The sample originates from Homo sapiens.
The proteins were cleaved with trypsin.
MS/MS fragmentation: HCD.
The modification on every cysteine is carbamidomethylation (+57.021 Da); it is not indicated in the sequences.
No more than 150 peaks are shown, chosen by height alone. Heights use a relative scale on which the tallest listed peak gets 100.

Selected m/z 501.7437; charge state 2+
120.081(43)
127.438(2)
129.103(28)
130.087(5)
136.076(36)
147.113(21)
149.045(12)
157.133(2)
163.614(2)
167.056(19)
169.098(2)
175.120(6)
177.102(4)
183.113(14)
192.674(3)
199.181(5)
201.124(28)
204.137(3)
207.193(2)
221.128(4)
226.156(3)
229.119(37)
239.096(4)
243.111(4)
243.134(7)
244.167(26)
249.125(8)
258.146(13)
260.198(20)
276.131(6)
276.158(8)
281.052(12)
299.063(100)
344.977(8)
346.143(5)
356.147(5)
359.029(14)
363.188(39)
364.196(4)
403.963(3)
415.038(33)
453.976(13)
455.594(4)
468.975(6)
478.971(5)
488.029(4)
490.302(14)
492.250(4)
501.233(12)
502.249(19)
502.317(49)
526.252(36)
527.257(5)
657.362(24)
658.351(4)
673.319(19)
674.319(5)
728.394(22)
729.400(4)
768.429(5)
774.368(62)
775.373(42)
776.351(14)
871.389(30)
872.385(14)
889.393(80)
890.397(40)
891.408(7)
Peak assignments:
F immonium: 120.081
y1-H2O: 129.103
y1-NH3: 130.087
Y immonium: 136.076
y1: 147.113
a2: 201.124
TF-CO internal: 221.128
b2: 229.119
TF internal: 249.125
y2-H2O: 258.146
y2: 276.158
y3: 363.188
y4: 526.252
y4 isotope: 527.257
y5: 673.319
y5 isotope: 674.319
y6: 774.368
y6 isotope: 775.373
y7-H2O: 871.389
y7: 889.393
y7 isotope: 890.397
y7 2nd isotope: 891.408
Peptide: IN[Deamidated]TFYSEK [high]
Calculated mass: 1001.4706 Da
Cleavages seen: 7 of 7
Species: Homo sapiens
Observed mass: 1001.473 Da
Order not shown by the fragments: none